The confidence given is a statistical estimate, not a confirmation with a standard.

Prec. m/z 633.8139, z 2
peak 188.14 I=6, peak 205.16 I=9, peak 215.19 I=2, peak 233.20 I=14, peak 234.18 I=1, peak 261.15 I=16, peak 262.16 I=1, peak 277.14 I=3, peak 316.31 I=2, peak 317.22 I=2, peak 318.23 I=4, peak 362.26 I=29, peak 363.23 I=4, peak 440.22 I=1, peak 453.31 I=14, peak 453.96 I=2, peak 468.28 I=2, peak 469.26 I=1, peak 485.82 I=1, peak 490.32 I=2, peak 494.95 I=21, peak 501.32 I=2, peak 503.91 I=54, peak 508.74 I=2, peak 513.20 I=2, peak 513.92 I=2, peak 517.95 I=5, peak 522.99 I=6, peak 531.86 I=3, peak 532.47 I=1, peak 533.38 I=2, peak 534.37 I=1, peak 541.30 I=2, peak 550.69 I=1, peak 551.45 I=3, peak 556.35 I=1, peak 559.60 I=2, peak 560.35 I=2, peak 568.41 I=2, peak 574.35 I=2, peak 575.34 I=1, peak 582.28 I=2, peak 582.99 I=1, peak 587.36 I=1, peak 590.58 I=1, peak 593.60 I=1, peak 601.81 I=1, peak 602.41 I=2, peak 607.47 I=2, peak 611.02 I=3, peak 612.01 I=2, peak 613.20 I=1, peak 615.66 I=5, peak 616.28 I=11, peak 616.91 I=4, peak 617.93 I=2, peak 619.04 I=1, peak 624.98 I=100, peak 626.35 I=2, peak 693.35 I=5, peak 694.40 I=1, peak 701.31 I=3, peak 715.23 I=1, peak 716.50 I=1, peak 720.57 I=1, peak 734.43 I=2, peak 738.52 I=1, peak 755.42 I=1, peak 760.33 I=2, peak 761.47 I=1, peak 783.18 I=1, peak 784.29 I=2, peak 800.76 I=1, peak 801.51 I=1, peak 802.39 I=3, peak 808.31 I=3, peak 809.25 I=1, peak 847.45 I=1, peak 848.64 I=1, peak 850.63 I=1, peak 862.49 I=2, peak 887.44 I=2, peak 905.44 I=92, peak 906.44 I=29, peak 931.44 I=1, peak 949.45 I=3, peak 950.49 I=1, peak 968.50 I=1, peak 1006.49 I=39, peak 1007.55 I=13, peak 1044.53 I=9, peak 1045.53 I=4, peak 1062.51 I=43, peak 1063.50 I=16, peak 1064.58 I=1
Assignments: y1 = 205.16, y2 = 318.23, y5 = 693.35, y6 = 808.31, y7 = 905.44, y7^2 = 453.31, y8 = 1006.49, y8^2 = 503.91, b2 = 261.15, b3 = 362.26, b5 = 574.35, b8 = 949.45, b9 = 1062.51, y8-H2O^2 = 494.95, b9-H2O = 1044.53, a2 = 233.20, precursor-H2O^2 = 624.98, b3 13C = 363.23, b5 13C = 575.34, y5 13C = 694.40, y6 13C = 809.25, y7 13C = 906.44, b8 13C = 950.49, y8 13C = 1007.55, b9 13C = 1063.50
ID: FLTPDC[+57.0215]KSLW, probability 99%
Formula: C59H87N13O16S; Share of listed intensity explained: 79%; Bond coverage: 6 of 9; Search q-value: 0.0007; Protein's organism: Homo sapiens; Precursor neutral mass: 1265.613 Da; Order not fixed by the main ion series: F1-L2, C6-S8

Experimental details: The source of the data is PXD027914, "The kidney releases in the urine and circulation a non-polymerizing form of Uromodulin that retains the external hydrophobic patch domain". The sample material stems from Homo sapiens. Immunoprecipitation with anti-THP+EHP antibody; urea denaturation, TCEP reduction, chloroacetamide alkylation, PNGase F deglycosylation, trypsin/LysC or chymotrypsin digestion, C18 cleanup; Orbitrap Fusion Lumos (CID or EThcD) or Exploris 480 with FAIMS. Conditions of this sample: method: Orbitrap Fusion Lumos, chymotrypsin digest, CID. Proteolytic enzyme: chymotrypsin. Fragmentation technique: CID. Low-resolution MS/MS; allow 0.5 m/z on fragment masses.